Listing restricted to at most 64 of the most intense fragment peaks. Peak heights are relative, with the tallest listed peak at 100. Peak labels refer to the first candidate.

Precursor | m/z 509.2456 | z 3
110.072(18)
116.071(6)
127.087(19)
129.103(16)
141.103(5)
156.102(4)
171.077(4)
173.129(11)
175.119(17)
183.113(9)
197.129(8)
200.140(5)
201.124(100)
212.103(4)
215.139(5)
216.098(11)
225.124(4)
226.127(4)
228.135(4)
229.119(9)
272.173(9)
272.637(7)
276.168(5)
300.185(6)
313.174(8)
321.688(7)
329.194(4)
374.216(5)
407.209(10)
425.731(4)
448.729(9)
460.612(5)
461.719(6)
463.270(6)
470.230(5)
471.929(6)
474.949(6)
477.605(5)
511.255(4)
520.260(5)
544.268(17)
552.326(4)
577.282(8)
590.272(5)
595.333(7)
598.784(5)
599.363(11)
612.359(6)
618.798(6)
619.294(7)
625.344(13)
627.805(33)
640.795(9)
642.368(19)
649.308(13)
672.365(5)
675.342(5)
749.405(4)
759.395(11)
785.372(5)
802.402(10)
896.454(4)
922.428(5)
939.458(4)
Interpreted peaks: y1 at 175.119, y2 at 276.168, y3 at 407.209, y4 at 544.268, y4(2+) at 272.637, y5 at 672.365, y6 at 759.395, y7 at 896.454, y7(2+) at 448.729, y9(2+) at 598.784, y10(2+) at 649.308, b2 at 229.119, y9-NH3(2+) at 590.272, y10-NH3(2+) at 640.795, a2 at 201.124, int LT-H2O at 197.129, int LT at 215.139, int TN at 216.098, immonium H at 110.072
Putative peptide: DLTNE(cam)HSKHMTR, probability 70%; else something else, probability 30%

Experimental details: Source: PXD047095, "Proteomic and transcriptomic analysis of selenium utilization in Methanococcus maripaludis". The sample was sourced from Methanococcus maripaludis. The study asks which genes and proteins of the methanogenic archaeon Methanococcus maripaludis respond to selenium supply. Five replicate cultures grown with selenite (culture 0) were serially passaged eight times in selenium-free medium (cultures 1 to 8), and the proteome and transcriptome of selenium-adequate and selenium-depleted cells were compared. Selenium sources and putative transporter mutants were further tested with a reporter strain. The sample: strain: JJ (DSM 2067); genome: CP026606; material: cells; medium: McSe medium. The enzyme used for digestion was trypsin. The measurements used Q Exactive as the mass spectrometer and HCD for fragmentation.